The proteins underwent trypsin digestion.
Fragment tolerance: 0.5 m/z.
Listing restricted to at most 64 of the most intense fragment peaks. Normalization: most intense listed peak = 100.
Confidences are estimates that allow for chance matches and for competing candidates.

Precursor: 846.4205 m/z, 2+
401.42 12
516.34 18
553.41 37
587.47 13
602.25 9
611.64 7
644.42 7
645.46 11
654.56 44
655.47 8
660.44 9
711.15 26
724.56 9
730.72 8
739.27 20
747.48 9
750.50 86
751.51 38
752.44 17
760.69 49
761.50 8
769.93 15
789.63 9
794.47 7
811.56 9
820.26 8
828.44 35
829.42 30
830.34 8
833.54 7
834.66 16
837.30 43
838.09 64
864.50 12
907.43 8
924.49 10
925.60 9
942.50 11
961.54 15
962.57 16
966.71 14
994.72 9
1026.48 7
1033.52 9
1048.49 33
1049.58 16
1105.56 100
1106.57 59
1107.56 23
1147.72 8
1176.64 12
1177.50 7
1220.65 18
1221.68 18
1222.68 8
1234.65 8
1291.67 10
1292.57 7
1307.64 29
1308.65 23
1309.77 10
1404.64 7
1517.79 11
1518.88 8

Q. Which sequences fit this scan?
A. GDVISDGPSNPHDILR - 99%

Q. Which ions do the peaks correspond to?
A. 1105.56 = y10+; 750.50 = y6+; 1106.57 = y10+ M+1; 760.69 = y14++; 654.56 = y12++; 837.30 = prec-H2O++; 751.51 = y6+ M+1; 553.41 = y10++; 828.44 = b9+; 1048.49 = y9+; 1307.64 = y12+; 711.15 = y13++; 1308.65 = y12+ M+1; 1220.65 = y11+; 516.34 = y4+; 1049.58 = y9+ M+1; 864.50 = y7+; 1176.64 = b12+; 401.42 = y3+; 1517.79 = b15+; 645.46 = y12-H2O++; 942.50 = b10+; 1291.67 = b13+; 924.49 = b10-H2O+; 1518.88 = b15+ M+1; 644.42 = b7+; 1177.50 = b12+ M+1; 1292.57 = b13+ M+1; 1404.64 = b14+

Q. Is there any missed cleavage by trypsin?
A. It has none.

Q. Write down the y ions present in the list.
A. y3, y4, y6, y7, y9, y10, y11, y12, y13 and y14.

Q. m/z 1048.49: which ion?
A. Ion: y9+. m/z: 1048.49. Corresponds to the last 9 residues (PSNPHDILR), charge 1+.

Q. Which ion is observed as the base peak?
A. m/z 1105.56 is labelled y10+, which refers to the last 10 residues (GPSNPHDILR), charge 1+.